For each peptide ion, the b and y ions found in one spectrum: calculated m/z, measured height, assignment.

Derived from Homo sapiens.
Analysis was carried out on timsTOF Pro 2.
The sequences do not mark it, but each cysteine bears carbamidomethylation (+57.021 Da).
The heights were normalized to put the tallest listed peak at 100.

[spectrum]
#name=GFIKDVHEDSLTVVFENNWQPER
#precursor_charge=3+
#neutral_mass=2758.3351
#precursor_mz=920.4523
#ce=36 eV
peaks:
peak 401.214 67 [y3]
peak 521.254 24 [b9²⁺]
peak 529.273 20 [y4]
peak 561.303 8 [b5]
peak 564.770 41 [b10²⁺]
peak 621.312 30 [b11²⁺]
peak 659.812 40 [y10²⁺]
peak 671.836 46 [b12²⁺]
peak 715.352 48 [y5]
peak 721.370 100 [b13²⁺]
peak 770.904 22 [b14²⁺]
peak 797.430 4 [b7]
peak 829.395 17 [y6]
peak 844.438 31 [b15²⁺]
peak 908.959 25 [b16²⁺]
peak 926.473 19 [b8]
peak 943.438 21 [y7]
peak 1023.002 19 [b18²⁺]
peak 1041.500 9 [b9]
peak 1072.481 21 [y8]
peak 1116.042 27 [b19²⁺]
peak 1180.071 35 [b20²⁺]
peak 1219.549 22 [y9]
peak 1221.588 4 [y20²⁺]
peak 1241.616 13 [b11]
peak 1293.119 25 [b22²⁺]
peak 1318.617 24 [y10]
peak 1417.686 15 [y11]
peak 1540.801 9 [b14]
peak 1687.869 15 [b15]

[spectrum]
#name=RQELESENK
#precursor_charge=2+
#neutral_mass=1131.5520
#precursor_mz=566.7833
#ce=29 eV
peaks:
peak 261.156 68 [y2]
peak 414.210 8 [b3]
peak 477.230 43 [y4]
peak 527.294 52 [b4]
peak 606.273 17 [y5]
peak 656.336 63 [b5]
peak 719.357 62 [y6]
peak 743.368 74 [b6]
peak 848.400 40 [y7]
peak 872.411 100 [b7]
peak 986.454 49 [b8]

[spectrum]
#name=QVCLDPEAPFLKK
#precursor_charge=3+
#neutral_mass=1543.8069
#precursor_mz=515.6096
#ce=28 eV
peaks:
peak 316.710 89 [y5²⁺]
peak 388.292 46 [y3]
peak 465.276 57 [y8²⁺]
peak 501.249 10 [b4]
peak 535.360 40 [y4]
peak 579.332 18 [y10²⁺]
peak 616.276 61 [b5]
peak 632.413 36 [y5]
peak 703.450 45 [y6]
peak 713.329 100 [b6]
peak 832.493 41 [y7]
peak 913.408 19 [b8]
peak 929.545 18 [y8]
peak 1157.656 30 [y10]

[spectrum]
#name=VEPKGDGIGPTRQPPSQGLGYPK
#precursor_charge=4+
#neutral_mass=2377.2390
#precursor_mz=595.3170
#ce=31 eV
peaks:
peak 244.166 50 [y2]
peak 289.171 46 [y5²⁺]
peak 326.171 4 [b3]
peak 407.229 17 [y3]
peak 464.250 40 [y4]
peak 475.751 42 [b10²⁺]
peak 522.280 100 [y10²⁺]
peak 577.334 86 [y5]
peak 604.325 8 [b12²⁺]
peak 626.314 22 [b6]
peak 634.356 22 [y6]
peak 668.354 59 [b13²⁺]
peak 683.336 86 [b7]
peak 716.881 23 [b14²⁺]
peak 762.414 30 [y7]
peak 763.410 22 [y14²⁺]
peak 791.920 55 [y15²⁺]
peak 796.420 36 [b8]
peak 808.923 30 [b16²⁺]
peak 848.462 32 [y16²⁺]
peak 849.446 26 [y8]
peak 853.441 19 [b9]
peak 876.973 20 [y17²⁺]
peak 946.499 40 [y9]
peak 950.494 10 [b10]
peak 962.997 27 [y19²⁺]
peak 1043.552 31 [y10]
peak 1075.571 19 [y21²⁺]

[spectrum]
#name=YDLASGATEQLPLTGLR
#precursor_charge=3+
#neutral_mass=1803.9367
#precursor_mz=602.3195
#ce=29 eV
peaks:
peak 279.098 32 [b2]
peak 345.224 24 [y3]
peak 392.182 10 [b3]
peak 446.272 34 [y4]
peak 449.279 27 [y8²⁺]
peak 463.219 28 [b4]
peak 550.251 21 [b5]
peak 559.356 51 [y5]
peak 607.272 16 [b6]
peak 656.409 100 [y6]
peak 678.309 49 [b7]
peak 769.493 29 [y7]
peak 779.357 15 [b8]
peak 897.552 16 [y8]
peak 908.400 26 [b9]
peak 1026.594 12 [y9]
peak 1036.458 24 [b10]
peak 1127.642 21 [y10]
peak 1149.542 4 [b11]

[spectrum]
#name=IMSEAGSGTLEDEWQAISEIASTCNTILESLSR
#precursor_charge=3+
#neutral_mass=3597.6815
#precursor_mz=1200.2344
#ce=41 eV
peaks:
peak 375.235 100 [y3]
peak 462.267 90 [y4]
peak 589.265 100 [b6]
peak 591.310 90 [y5]
peak 647.327 75 [y11²⁺]
peak 676.297 68 [b7]
peak 704.394 99 [y6]
peak 726.362 82 [y13²⁺]
peak 817.478 30 [y7]
peak 890.941 90 [y16²⁺]
peak 1032.568 31 [y9]
peak 1192.599 41 [y10]
peak 1293.647 55 [y11]
peak 1380.679 26 [y12]
peak 1451.716 62 [y13]

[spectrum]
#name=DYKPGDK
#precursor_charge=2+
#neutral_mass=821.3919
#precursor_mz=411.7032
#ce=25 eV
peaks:
peak 319.161 20 [y3]
peak 416.214 100 [y4]
peak 544.309 73 [y5]
peak 676.294 46 [b6]
peak 707.372 52 [y6]

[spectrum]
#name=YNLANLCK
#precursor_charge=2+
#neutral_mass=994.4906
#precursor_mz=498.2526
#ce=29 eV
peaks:
peak 278.114 53 [b2]
peak 307.143 44 [y2]
peak 391.198 21 [b3]
peak 420.228 29 [y3]
peak 534.270 32 [y4]
peak 605.308 88 [y5]
peak 718.392 100 [y6]
peak 832.435 40 [y7]